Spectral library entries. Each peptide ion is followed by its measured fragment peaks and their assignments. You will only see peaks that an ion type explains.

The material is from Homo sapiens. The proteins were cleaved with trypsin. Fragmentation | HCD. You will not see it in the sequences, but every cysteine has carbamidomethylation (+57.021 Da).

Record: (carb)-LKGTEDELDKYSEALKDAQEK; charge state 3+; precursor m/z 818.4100
258.144: 138 (y2-H2O)
276.155: 98 (y2)
285.193: 96 (b2)
475.251: 149 (y4)
590.279: 429 (y5)
687.333: 106 (b6)
718.370: 152 (y6)
812.730: 108 (precursor-NH3+++)
831.462: 121 (y7)
902.508: 140 (y8)
941.450: 123 (y16++)
1031.547: 120 (y9)
1056.488: 109 (y18++)
1076.010: 124 (y19-H2O++)
1085.014: 999 (y19++)
1118.562: 361 (y10)
1264.619: 126 (y11-NH3)
1281.620: 283 (y11)
1524.743: 101 (y13)
Reliability: firm

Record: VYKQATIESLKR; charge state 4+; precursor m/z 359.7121
136.076: 669 (immonium Y)
158.092: 85 (y1-NH3)
172.108: 29 (int QA-CO)
175.119: 851 (y1)
187.144: 239 (int TI-CO)
200.103: 50 (int QA)
215.139: 57 (int TI)
235.144: 132 (a2)
243.133: 31 (int IE)
252.169: 148 (y4++)
286.187: 33 (y2-NH3)
292.165: 143 (int YK)
303.215: 217 (y2)
307.685: 167 (y5-H2O++)
316.690: 101 (y5++)
373.235: 182 (y6++)
391.902: 146 (y10+++)
392.236: 149 (y10+++ isotope)
414.750: 40 (y7-H2O++)
416.299: 163 (y3)
420.224: 107 (int YKQ)
423.757: 181 (y7++)
429.246: 44 (int KQAT)
446.258: 238 (y11+++)
450.273: 36 (y8-H2O++)
459.274: 171 (y8++)
503.330: 849 (y4)
514.299: 359 (y9-H2O++)
514.793: 617 (y9-NH3++)
523.306: 144 (y9++)
587.350: 121 (y10++)
614.362: 167 (y5-H2O)
632.374: 999 (y5)
745.454: 272 (y6)
846.495: 188 (y7)
917.540: 44 (y8)
918.547: 44 (y8 isotope)
Reliability: firm

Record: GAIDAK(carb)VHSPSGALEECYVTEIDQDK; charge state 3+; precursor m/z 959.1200
201.122: 51 (int VT)
215.139: 50 (int LE-CO)
229.117: 66 (int ID)
231.097: 41 (int TE)
237.134: 59 (int VH)
241.082: 52 (int EE-H2O)
243.133: 170 (int LE)
244.092: 130 (int DQ)
259.092: 182 (int EE)
262.137: 61 (y2)
296.107: 49 (int CY-CO)
300.155: 72 (b6++)
324.101: 70 (int CY)
357.176: 62 (b4)
371.192: 161 (int AIDA)
372.187: 166 (y3-H2O)
373.175: 140 (y3-NH3)
390.199: 162 (y3)
423.168: 46 (int CYV)
428.212: 53 (b5)
505.225: 462 (y4)
608.810: 44 (b13-H2O++)
617.818: 61 (b13++)
618.308: 438 (y5)
730.350: 41 (b15-NH3++)
747.353: 382 (y6)
831.377: 44 (y7-NH3)
835.431: 43 (b8)
848.397: 999 (y7)
922.462: 65 (b9)
929.453: 51 (y8-H2O)
947.467: 619 (y8)
1089.513: 55 (b11-NH3)
1106.551: 126 (b11)
1110.534: 441 (y9)
1216.620: 62 (b13-H2O)
1234.611: 191 (b13)
1253.539: 53 (y10-NH3)
1270.565: 402 (y10)
1347.688: 52 (b14)
1399.608: 278 (y11)
1528.640: 193 (y12)
Reliability: firm